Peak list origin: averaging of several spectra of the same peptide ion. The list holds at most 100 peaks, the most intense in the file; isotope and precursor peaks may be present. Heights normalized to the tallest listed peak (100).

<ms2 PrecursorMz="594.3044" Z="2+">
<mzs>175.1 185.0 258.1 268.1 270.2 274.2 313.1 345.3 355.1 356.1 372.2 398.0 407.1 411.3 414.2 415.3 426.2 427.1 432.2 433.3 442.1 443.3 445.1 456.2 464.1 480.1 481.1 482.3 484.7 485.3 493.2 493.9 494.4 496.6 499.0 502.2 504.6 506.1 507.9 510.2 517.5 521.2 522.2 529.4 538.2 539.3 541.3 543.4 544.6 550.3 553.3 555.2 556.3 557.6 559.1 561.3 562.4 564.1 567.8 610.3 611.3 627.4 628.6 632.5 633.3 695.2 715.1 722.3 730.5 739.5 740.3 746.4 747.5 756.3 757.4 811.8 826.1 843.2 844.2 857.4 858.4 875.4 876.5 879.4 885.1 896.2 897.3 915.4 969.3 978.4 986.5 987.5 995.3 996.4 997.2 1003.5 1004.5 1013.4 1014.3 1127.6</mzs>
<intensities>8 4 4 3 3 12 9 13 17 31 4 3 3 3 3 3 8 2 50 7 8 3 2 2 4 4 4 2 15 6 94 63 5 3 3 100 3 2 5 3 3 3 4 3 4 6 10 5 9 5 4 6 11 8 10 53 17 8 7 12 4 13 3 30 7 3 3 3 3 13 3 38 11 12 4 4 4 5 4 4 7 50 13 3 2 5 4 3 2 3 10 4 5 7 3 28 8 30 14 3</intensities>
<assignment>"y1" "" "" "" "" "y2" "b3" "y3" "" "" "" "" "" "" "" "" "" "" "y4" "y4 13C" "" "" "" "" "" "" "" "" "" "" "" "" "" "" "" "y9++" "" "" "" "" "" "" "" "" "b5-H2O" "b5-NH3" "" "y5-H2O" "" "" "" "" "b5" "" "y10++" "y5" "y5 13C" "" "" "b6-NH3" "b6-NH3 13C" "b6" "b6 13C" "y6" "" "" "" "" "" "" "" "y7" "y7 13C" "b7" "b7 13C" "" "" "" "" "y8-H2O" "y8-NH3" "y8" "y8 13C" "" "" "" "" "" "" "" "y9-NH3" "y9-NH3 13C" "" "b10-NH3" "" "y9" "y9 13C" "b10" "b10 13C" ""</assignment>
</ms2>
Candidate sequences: {"AIQENAESAVR": "near certain"}
Modifications: none
Monoisotopic mass: 1186.5942 Da
Intensity explained: 56%
Cleavages seen: 10 of 10
Protein's organism: Schizosaccharomyces pombe

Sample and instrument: Sample source (organism): Schizosaccharomyces pombe. Precursor fragmentation: CID. Fragment tolerance: 0.5 m/z.